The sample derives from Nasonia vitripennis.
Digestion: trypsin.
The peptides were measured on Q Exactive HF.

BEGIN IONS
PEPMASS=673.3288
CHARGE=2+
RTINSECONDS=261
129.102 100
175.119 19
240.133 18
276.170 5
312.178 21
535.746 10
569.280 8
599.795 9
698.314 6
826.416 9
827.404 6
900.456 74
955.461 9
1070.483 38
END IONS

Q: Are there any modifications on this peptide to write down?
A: No modification to report.

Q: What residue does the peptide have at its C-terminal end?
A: Arginine, R.

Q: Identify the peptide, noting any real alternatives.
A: FKDEKEQEHR
Assignment confidence: 0.99
Close rivals: none in contention

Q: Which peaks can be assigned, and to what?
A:
m/z 175.119: y1+
m/z 312.178: y2+
m/z 569.280: y4+
m/z 698.314: y5+
m/z 826.416: y6+
m/z 955.461: y7+
m/z 1070.483: y8+
m/z 535.746: y8++
m/z 599.795: y9++
m/z 276.170: b2+

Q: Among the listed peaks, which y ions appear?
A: y1, y2, y4, y5, y6, y7, y8 and y9.

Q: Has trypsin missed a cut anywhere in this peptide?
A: Total missed: 2 (after K2 and K5).